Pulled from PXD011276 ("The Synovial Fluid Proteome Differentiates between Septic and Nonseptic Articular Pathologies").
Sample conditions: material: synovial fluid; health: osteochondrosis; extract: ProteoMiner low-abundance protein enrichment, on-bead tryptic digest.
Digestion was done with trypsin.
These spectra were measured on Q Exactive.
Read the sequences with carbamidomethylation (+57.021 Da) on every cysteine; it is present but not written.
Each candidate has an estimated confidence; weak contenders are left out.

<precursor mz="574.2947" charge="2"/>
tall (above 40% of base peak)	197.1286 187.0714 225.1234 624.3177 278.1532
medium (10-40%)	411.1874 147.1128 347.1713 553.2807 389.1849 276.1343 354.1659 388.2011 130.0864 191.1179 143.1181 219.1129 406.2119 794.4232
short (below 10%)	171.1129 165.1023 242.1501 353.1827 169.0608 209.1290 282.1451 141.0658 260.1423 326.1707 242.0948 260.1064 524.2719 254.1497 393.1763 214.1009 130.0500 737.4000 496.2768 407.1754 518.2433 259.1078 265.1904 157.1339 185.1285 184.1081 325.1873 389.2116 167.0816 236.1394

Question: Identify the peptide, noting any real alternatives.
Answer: (pyro)-QLEGLAFQMK [99%]

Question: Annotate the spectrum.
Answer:
- 130.0864: y1-NH3
- 143.1181: internal GL-CO
- 147.1128: y1
- 157.1339: internal LA-CO
- 169.0608: internal EG-H2O
- 171.1129: internal GL
- 185.1285: internal LA
- 187.0714: internal EG
- 191.1179: internal AF-CO
- 197.1286: a2
- 219.1129: internal AF
- 225.1234: b2
- 242.1501: internal GLA
- 260.1064: internal QM
- 260.1423: y2-H2O
- 276.1343: internal FQ
- 278.1532: y2
- 326.1707: a3
- 347.1713: internal AFQ
- 354.1659: b3
- 388.2011: y3-H2O
- 389.1849: y3-NH3
- 393.1763: b4-H2O
- 406.2119: y3
- 407.1754: internal FQM
- 411.1874: b4
- 496.2768: a5
- 524.2719: b5
- 553.2807: y4
- 624.3177: y5
- 737.4000: y6
- 794.4232: y7